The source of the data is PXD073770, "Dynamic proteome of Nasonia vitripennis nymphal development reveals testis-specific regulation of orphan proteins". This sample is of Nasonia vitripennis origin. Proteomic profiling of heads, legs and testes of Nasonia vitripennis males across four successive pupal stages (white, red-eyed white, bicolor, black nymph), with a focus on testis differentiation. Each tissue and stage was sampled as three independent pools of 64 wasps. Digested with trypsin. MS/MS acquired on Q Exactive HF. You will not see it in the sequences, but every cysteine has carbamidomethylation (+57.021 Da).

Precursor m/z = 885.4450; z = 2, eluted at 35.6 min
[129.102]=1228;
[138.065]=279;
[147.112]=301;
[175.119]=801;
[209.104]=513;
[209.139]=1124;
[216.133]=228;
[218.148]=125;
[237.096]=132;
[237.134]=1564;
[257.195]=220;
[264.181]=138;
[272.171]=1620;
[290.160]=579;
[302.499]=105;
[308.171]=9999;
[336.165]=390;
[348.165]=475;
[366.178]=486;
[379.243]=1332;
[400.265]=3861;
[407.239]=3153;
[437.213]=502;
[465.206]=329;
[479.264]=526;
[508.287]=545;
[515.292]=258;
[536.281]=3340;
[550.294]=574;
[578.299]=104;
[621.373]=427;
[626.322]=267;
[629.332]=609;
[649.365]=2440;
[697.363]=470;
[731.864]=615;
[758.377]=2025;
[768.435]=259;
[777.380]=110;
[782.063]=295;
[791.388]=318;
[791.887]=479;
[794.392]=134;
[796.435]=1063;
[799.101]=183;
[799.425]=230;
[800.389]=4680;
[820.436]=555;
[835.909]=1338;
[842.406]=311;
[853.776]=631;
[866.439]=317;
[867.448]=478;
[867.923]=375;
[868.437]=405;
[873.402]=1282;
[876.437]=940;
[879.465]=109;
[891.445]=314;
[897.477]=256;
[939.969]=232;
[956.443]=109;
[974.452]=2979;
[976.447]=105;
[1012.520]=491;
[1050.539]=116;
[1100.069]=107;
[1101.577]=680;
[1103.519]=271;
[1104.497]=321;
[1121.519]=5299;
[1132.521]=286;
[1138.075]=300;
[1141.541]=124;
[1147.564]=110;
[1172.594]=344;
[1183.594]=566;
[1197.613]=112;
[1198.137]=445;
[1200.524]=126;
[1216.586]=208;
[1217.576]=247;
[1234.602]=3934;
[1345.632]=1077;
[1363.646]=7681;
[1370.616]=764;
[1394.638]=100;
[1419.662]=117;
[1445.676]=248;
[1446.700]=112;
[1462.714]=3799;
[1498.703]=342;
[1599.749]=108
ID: VAHVELFTDENDKPR
Reliability: 99%
Lower-ranked matches: none
Molecular formula: C77H120N22O26; Theoretical neutral mass: 1768.8744 Da; Bonds covered: 14 of 14; Residues the ladder does not order: none
Assignments: 308.171 [b3]; 1363.646 [y11]; 1121.519 [y9]; 800.389 [y13(2+)]; 1234.602 [y10]; 400.265 [y3]; 1462.714 [y12]; 536.281 [b5]; 407.239 [b4]; 974.452 [y8]; 649.365 [b6]; 758.377 [y6]; 272.171 [y2]; 237.134 [int HV]; 835.909 [y14(2+)]; 379.243 [a4]; 873.402 [y7]; 209.139 [int HV-CO]; 1345.632 [y11-H2O]; 796.435 [b7]; 876.437 [precursor-H2O(2+)]; 175.119 [y1]; 1370.616 [b12]; 731.864 [y12(2+)]; 629.332 [y5]; 290.160 [b3-H2O]; 508.287 [a5]; 209.104 [int AH]; 437.213 [int AHVE]; 366.178 [int HVE]; 791.887 [y13-H2O(2+)+i]; 348.165 [int HVE-H2O]; 621.373 [a6]; 1498.703 [b13]; 1104.497 [y9-NH3]; 791.388 [y13-H2O(2+)]; 768.435 [a7]; 515.292 [y4]; 897.477 [b8]; 1445.676 [y12-NH3]; 1217.576 [y10-NH3]; 1216.586 [y10-H2O]; 1141.541 [b10]; 879.465 [b8-H2O]; 956.443 [y8-H2O]